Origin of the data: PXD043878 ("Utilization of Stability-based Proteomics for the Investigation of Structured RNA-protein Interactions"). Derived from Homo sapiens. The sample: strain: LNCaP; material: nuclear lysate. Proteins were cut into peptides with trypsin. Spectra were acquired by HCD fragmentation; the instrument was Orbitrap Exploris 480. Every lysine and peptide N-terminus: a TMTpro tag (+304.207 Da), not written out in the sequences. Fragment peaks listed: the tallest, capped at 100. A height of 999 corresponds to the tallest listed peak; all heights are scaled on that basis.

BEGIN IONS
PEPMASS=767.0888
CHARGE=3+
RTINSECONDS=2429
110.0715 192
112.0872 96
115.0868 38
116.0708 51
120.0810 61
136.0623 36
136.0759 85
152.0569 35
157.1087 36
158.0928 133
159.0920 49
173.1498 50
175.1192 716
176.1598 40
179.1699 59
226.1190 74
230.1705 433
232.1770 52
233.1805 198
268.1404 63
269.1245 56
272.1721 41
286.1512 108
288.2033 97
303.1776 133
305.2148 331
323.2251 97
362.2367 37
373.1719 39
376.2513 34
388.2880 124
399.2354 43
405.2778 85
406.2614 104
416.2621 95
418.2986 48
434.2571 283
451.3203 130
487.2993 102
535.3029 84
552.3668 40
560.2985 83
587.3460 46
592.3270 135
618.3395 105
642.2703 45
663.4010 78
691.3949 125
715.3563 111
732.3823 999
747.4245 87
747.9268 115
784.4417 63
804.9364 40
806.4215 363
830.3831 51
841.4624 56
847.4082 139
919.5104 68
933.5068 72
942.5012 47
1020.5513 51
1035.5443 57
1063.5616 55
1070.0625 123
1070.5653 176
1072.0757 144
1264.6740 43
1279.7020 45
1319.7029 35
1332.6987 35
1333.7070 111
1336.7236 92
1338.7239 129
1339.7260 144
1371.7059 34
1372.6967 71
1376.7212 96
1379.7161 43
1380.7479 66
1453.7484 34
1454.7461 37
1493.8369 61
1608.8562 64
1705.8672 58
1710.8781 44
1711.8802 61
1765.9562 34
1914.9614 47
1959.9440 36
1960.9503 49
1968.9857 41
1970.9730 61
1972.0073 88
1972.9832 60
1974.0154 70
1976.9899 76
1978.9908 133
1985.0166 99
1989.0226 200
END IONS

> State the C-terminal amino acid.
R (arginine).

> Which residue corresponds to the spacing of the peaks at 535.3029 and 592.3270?
The residue mass of glycine (G) is 57.0215, which matches the gap of 57.0241.

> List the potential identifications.
ETGVDLTKDNMALQR
Match probability: 99%

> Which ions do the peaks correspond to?
112.0872 is immonium R-NH3, 157.1087 is y1-H2O, 158.0928 is y1-NH3, 175.1192 is y1, 286.1512 is y2-NH3, 303.1776 is y2, 305.2148 is whole tag, 373.1719 is internal-TGVD, 399.2354 is y3-NH3, 406.2614 is a1, 416.2621 is y3, 434.2571 is b1, 487.2993 is y4, 535.3029 is b2, 592.3270 is b3, 618.3395 is y5, 663.4010 is a4, 691.3949 is b4, 715.3563 is y6-NH3, 732.3823 is y6, 747.4245 is y10 2+, 747.9268 is y10 2+ iso1, 784.4417 is b9 2+, 804.9364 is y11 2+, 806.4215 is b5, 830.3831 is y7-NH3, 841.4624 is b10 2+, 847.4082 is y7, 919.5104 is b6, 933.5068 is y14 2+, 942.5012 is b12 2+, 1020.5513 is b7, 1279.7020 is y8, 1380.7479 is y9, 1493.8369 is y10, 1608.8562 is y11

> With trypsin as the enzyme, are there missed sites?
1 in total, after K8.

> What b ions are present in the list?
b1, b2, b3, b4, b5, b6, b7, b9, b10 and b12.

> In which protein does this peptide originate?
Stress-70 protein, mitochondrial (HSPA9, P38646), residues 293 to 307.